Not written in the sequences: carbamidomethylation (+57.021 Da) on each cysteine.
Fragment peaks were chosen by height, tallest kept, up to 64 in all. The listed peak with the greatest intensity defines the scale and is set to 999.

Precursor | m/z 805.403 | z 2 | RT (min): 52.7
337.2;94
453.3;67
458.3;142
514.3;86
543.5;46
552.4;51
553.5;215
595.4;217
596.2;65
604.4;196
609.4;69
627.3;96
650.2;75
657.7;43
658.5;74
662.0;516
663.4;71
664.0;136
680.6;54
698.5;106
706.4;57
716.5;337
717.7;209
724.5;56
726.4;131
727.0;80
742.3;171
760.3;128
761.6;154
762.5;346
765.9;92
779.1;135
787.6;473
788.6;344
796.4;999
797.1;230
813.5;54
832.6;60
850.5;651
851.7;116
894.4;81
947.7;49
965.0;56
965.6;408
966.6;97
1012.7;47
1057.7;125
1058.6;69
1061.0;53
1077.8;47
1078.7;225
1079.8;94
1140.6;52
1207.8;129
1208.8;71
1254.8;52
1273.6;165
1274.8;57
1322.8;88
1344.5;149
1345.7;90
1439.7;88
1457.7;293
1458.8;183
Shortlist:
  GTEDELDK[Label:13C(6)]YSEALK[Label:13C(6)]: 0.99
Chemical formula: C56[13C]12H108N16O28; Calculated mass: 1608.7922 Da; Matched intensity: 63%; Bonds covered: 10 of 13; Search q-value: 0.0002
What each peak is: {"y3+ +ALK[Label:13C(6)]": 337.2, "y5+ +SE": 553.5, "y6+ +Y": 716.5, "y7+ +K[Label:13C(6)]": 850.5, "y8+ +D": 965.6, "y9+ +L": 1078.7, "y10+ +E": 1207.8, "y10++": 604.4, "y11+ +D": 1322.8, "y11++": 662.0, "y12++ +E": 726.4, "b7+": 760.3, "b8+ +K[Label:13C(6)]": 894.4, "b9+ +Y": 1057.7, "b11+ +SE": 1273.6, "b13+ +AL": 1457.7, "y6-H2O+": 698.5, "y7-H2O+": 832.6, "y8-H2O+": 947.7, "y10-H2O++": 595.4, "b5-H2O+": 514.3, "b6-H2O+": 627.3, "b7-H2O+": 742.3, "b13-H2O+": 1439.7, "prec-H2O++": 796.4, "y7+ isotope": 851.7, "y8+ isotope": 966.6, "b9+ isotope": 1058.6, "y9+ isotope": 1079.8, "y10+ isotope": 1208.8, "b11+ isotope": 1274.8, "b13+ isotope": 1458.8}

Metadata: Sample from Mus musculus. Conditions of this sample: strain: TtT/GF; material: cultured cells; silac mix: vehicle (light) and SB431542 TGFβ receptor I inhibitor (heavy); fraction: fraction 3. Proteins were proteolysed with trypsin. Instrument used: LTQ Orbitrap. Fragments were measured at unit resolution, so match them within 0.5 m/z.